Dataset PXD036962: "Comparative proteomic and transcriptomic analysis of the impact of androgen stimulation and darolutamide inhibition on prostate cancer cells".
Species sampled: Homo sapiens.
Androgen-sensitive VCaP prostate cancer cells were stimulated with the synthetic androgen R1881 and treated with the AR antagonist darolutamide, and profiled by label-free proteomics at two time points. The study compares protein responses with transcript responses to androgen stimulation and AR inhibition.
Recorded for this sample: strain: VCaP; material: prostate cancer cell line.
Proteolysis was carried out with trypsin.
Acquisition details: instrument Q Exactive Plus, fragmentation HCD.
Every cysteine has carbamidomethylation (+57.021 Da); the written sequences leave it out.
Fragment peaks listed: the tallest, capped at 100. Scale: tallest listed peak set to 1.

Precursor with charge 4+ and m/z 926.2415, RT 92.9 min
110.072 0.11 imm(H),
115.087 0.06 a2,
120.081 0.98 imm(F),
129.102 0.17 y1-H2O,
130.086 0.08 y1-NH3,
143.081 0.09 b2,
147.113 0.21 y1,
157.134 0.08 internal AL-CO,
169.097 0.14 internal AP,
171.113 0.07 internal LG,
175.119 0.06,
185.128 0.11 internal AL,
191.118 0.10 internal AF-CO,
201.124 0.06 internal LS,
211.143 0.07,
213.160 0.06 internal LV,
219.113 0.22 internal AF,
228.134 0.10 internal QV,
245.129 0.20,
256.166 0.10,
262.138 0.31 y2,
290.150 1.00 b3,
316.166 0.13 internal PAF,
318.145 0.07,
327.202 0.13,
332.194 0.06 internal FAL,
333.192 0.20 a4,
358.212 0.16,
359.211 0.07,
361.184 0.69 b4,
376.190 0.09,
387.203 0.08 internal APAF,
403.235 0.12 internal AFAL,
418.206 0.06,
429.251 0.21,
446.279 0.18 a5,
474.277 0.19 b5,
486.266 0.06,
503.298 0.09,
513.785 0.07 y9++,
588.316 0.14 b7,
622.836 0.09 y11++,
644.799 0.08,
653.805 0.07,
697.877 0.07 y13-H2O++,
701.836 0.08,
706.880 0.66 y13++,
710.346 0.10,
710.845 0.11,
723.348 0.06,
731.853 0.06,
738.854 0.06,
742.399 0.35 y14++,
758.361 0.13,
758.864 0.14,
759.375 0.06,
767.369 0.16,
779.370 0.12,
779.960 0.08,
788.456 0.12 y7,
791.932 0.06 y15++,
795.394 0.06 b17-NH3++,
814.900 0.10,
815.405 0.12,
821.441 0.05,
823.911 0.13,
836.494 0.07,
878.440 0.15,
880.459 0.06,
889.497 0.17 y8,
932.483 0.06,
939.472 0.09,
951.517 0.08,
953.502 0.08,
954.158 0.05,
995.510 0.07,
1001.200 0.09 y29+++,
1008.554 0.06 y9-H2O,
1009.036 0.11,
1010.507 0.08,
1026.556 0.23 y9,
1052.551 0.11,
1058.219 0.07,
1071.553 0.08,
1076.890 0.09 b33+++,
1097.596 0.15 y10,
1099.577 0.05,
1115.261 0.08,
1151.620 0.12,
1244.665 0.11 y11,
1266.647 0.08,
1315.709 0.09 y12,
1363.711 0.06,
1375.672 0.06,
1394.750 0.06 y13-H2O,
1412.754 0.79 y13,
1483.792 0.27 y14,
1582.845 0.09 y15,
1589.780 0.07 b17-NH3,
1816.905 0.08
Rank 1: AAFALGGLGSGFASNREELSALVAPAFAHTSQVLVDK
Reliability: secure
Formula: C166H261N45O51 | Calculated monoisotopic mass: 3700.9213 Da | Error: +4.2 ppm | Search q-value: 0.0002 | Protein: Multifunctional protein CAD (CAD, P27708) | Location: 556-592 | Residues whose order the peaks leave open: G9-L22, S31-V33, L34-V35